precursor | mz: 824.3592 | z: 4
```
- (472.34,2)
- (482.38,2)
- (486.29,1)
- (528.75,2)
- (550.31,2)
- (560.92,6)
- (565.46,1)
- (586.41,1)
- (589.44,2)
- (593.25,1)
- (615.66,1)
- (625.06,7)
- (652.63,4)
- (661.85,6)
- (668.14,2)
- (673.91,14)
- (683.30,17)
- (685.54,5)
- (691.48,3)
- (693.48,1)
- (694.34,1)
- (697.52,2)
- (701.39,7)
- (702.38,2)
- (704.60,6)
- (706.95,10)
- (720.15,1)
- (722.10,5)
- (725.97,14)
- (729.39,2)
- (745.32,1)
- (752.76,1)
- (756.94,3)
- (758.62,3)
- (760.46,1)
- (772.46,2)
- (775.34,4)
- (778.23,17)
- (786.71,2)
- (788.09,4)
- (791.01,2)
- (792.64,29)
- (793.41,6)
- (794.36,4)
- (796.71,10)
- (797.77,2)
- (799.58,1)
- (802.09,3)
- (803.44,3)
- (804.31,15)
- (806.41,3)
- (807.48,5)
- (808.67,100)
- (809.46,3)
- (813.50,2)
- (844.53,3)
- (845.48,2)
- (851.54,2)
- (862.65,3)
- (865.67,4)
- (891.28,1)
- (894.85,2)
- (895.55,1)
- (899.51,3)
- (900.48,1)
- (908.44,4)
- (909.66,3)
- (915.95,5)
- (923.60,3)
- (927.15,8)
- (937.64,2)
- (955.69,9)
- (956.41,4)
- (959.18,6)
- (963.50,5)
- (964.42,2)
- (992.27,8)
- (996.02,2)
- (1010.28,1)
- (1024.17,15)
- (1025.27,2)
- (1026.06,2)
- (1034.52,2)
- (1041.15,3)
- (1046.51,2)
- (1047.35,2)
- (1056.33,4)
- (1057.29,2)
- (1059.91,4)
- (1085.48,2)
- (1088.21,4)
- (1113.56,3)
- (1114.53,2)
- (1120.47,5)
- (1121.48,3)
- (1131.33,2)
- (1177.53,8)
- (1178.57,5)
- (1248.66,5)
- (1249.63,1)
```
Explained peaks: 550.31 = y4 | 908.44 = y7 | 1120.47 = y9 | 1177.53 = y10 | 1248.66 = y11 | 778.23 = y20 3+ | 701.39 = b5 | 963.50 = b7 | 927.15 = b14 2+ | 955.69 = b15 2+ | 1024.17 = b16 2+ | 706.95 = b17 3+ | 725.97 = b18 3+ | 796.71 = b20 3+ | 775.34 = y6-H2O | 683.30 = b16 3+ or b5-H2O | 702.38 = b5 isotope | 964.42 = b7 isotope | 1121.48 = y9 isotope | 1178.57 = y10 isotope | 1249.63 = y11 isotope
Best candidate: (tmt)-EGGIDM(ox)DAFQEREEGHAGPDDNEEVM(ox)R
Estimated confidence: very strong, 99%
Chemical formula: C130[13C]4H205N38[15N]O54S2
Calculated mass: 3293.4040 Da
Precursor error: +1.1 ppm
Share of listed intensity explained: 30%
Backbone bonds with an ion: 9 of 26
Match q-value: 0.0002
Protein: General transcription factor IIE subunit 1 (GTF2E1, P29083)
Residues whose order the peaks leave open: E1-D5, M6-D7, A8-E14, P19-D20, D21-E23, E24-R27

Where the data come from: The origin of the sample is Homo sapiens. The sample: run type: fraction series; strain: Jurkat; material: cells; health: T-cell acute lymphoblastic leukemia cell line; time: 4 hours; tmt channels: vehicle (DMSO) x3, ALV1 1 µM, ALV2 1 µM; fraction: 17. Peptides were generated by digestion with trypsin. Which instrument and fragmentation? Orbitrap Fusion Lumos and CID. Fragments were measured at unit resolution, so match them within 0.5 m/z.